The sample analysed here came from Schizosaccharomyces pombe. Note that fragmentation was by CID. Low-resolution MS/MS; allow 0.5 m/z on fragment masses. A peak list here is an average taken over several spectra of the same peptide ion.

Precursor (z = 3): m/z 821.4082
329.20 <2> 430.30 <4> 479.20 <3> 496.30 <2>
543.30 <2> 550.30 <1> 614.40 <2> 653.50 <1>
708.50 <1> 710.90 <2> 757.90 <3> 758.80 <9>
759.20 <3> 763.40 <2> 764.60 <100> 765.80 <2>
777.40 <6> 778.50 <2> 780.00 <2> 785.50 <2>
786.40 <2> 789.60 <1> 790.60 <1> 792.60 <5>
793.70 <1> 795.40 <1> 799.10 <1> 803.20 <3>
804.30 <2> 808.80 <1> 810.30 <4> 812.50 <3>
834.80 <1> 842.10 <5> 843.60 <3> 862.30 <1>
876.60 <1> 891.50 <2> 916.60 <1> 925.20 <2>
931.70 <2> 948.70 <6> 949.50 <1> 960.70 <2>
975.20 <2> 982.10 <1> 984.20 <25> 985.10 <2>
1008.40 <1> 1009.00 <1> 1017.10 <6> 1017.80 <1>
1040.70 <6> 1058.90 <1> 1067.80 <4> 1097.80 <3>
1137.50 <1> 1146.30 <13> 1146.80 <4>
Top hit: GNPNIANVVYDEHYVYALTPGR, near certain
PTMs: none; Formula: C111H164N30O34; Explained intensity: 76%; Source protein: Uncharacterized hydrolase C25B8.12c (SPAC25B8.12c, Q9UTA6); Protein's organism: Schizosaccharomyces pombe; Residues the ladder does not order: G1-N2, N7-V8, D11-V15, P20-R22
Peaks accounted for: y4 (430.30), y5 (543.30), y6 (614.40), y7 (777.40), y12²⁺ (710.90), y13²⁺ (792.60), y14²⁺ (842.10), y16²⁺ (948.70), y17²⁺ (984.20), y18²⁺ (1040.70), y19²⁺ (1097.80), y20²⁺ (1146.30), y20³⁺ (764.60), b5 (496.30), b15²⁺ (843.60), b17²⁺ (960.70), b18²⁺ (1017.10), b19²⁺ (1067.80), b5-NH3 (479.20), y20-H2O³⁺ or y20-NH3³⁺ (758.80), y7 13C (778.50)